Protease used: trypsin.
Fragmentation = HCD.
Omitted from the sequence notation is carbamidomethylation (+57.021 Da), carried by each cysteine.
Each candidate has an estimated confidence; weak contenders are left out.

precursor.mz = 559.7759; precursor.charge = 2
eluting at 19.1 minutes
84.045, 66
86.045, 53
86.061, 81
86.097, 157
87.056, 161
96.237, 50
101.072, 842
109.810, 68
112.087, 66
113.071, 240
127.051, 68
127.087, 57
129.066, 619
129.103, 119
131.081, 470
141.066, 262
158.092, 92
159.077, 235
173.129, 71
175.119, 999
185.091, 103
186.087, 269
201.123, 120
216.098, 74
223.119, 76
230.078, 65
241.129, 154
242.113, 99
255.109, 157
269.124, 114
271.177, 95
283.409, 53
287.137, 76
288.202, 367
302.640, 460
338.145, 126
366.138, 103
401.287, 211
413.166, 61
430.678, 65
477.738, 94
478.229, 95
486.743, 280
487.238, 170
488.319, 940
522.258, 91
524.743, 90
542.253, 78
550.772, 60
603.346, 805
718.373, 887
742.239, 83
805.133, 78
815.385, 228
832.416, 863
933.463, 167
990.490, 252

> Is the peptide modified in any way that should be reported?
No, none.

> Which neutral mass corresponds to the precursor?
1117.537 Da, obtained as 2 × (m/z − 1.00728).

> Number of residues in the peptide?
11 amino acid residues.

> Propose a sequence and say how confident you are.
GAGTNDDSLIR 99%

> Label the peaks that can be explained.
{"L/I immonium": 86.097, "N immonium": 87.056, "a2": 101.072, "R-NH3 immonium": 112.087, "b2": 129.066, "int. GT-CO": 131.081, "int. GT-H2O": 141.066, "a3": 158.092, "int. GT": 159.077, "int. SL-CO": 173.129, "y1": 175.119, "b3": 186.087, "int. SL": 201.123, "int. TN": 216.098, "int. ND": 230.078, "b4-H2O": 269.124, "y2-NH3": 271.177, "b4": 287.137, "y2": 288.202, "y3": 401.287, "y9-H2O++": 486.743, "y9-NH3++": 487.238, "y4": 488.319, "y10-H2O++": 522.258, "p-H2O++": 550.772, "y5": 603.346, "y6": 718.373, "y7-NH3": 815.385, "y7": 832.416, "y8": 933.463, "y9": 990.490}

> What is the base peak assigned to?
Peak m/z 175.119 -> y1: the last residue (R), charge 1+.